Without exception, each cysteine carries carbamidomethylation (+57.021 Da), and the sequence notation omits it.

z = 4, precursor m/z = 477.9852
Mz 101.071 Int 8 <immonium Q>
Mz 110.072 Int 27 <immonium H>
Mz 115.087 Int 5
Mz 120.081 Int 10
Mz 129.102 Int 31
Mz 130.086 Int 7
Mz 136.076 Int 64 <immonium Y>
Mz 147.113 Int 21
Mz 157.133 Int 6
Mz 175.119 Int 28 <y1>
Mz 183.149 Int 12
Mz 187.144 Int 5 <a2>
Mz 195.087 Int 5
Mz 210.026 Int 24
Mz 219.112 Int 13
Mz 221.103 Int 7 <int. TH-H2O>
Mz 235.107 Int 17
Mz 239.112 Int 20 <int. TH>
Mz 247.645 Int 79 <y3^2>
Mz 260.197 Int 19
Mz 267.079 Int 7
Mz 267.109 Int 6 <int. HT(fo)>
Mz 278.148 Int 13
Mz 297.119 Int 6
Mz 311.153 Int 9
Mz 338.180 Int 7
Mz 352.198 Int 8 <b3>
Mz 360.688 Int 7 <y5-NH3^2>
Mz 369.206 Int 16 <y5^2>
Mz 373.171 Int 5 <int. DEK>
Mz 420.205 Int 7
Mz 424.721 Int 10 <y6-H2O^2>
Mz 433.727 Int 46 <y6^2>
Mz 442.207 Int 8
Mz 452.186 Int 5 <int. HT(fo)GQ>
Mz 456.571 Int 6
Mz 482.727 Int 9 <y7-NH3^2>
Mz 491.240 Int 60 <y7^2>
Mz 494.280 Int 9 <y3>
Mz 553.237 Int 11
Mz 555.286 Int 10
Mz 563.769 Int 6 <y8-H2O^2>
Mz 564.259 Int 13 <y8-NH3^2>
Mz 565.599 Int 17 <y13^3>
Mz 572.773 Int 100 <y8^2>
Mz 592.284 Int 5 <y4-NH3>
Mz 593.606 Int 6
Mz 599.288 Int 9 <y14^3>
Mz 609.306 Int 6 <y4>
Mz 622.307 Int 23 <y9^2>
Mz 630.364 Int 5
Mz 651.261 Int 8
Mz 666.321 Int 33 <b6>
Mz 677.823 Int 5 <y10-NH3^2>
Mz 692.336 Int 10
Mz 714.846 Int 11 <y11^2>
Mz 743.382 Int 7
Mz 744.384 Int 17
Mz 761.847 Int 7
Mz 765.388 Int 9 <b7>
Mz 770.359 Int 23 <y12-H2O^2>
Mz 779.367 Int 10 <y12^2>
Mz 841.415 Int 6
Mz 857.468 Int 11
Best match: ITHT(fo)GQVYDEKDYRR
ID confidence: 80%
Other candidates: (fo)-ITHTGQVYDEKDYRR - 5%
The fragments leave the site open.

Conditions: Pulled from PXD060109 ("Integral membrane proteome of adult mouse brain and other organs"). Material from Mus musculus was analysed. Sample details: genotype: wild type; material: heart; extract: integral membrane fraction (carbonate-extracted); time: adult. Digested with trypsin.